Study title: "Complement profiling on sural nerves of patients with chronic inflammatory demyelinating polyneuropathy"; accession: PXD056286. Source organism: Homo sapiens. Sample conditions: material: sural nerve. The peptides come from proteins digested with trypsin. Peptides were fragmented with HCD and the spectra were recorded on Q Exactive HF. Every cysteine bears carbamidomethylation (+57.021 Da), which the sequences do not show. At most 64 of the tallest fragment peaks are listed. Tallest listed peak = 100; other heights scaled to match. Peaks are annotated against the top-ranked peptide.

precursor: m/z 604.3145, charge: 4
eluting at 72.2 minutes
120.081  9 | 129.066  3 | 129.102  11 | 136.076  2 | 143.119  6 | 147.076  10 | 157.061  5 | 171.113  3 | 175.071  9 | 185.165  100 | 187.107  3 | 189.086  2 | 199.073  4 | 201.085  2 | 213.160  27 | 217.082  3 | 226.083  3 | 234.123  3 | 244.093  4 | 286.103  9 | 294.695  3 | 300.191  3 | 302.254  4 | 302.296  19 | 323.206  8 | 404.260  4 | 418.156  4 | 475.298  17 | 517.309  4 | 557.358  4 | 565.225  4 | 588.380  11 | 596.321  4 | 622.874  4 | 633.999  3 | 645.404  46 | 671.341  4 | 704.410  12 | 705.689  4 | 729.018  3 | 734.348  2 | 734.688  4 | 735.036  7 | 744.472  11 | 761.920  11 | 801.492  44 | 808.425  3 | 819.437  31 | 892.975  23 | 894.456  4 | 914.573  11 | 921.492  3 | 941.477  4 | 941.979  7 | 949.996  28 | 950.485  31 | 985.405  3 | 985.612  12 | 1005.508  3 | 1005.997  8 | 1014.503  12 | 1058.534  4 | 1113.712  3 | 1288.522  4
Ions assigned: y3 +TRK at 404.26, y4 +A at 475.30, y5 +L at 588.38, y5^2+ at 294.70, y6 +G at 645.40, y6^2+ at 323.21, y7 +V at 744.47, y8 +G at 801.49, y9 +L at 914.57, y10 +A at 985.61, y11 +K at 1113.71, y11^2+ at 557.36, y12^2+ +M at 622.87, y13^2+ +Y at 704.41, y14^2+ +D at 761.92, y15^2+ +D at 819.44, y16^2+ +F at 892.98, y17^2+ +N at 950.00, y18^2+ +E at 1014.50, y19^3+ +S at 705.69, b2 +LV at 213.16, b3 +S at 300.19, b19^2+ at 1006.00, y1-H2O at 129.10, y17-NH3^2+ at 941.48, y18-H2O^2+ at 1005.51, a2 at 185.17, int. LG-CO at 143.12, int. SS-CO at 147.08, int. SS-H2O at 157.06, int. LG at 171.11, int. SS at 175.07, int. VS at 187.11, int. SE-CO at 189.09, int. SE-H2O at 199.07, int. SE at 217.08, int. EN-H2O at 226.08, int. EN at 244.09, int. SSEN at 418.16, imm F at 120.08, imm Y at 136.08, y17-NH3^2+ 13C at 941.98
Possible identities:
1. LVSSENFDDYMKALGVGLATRK	99%
Elemental formula: C106H172N28O34S | Theoretical neutral mass: 2413.2311 Da | Bond coverage: 18 of 21 | Precursor neutral mass: 2413.229 Da | Order taken from the database: L1-V2, T20-K22